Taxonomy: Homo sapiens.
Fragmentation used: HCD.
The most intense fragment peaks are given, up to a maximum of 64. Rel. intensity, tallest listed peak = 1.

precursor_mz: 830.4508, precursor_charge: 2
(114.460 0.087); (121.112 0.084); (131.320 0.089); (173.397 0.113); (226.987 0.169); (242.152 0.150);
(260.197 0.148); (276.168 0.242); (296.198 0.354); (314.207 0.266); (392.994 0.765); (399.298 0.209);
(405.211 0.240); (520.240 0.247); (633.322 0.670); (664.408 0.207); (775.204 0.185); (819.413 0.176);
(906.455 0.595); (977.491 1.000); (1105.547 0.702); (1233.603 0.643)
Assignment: ISLLQQASSVLDETR 0.99
PTMs: none
Calculated mass: 1658.8839 Da
Mass error: +1.9 ppm
Intensity explained: 72%
Species: Homo sapiens
Neutral mass: 1658.887 Da
Residues whose order the peaks leave open: I1-L3, S9-V10, T14-R15
Ion assignments:
int. LQ	242.15
y2	276.17
b3-18	296.20
b3	314.21
y3	405.21
y4	520.24
y5	633.32
y7	819.41
y8	906.46
y9	977.49
y10	1105.55
y11	1233.60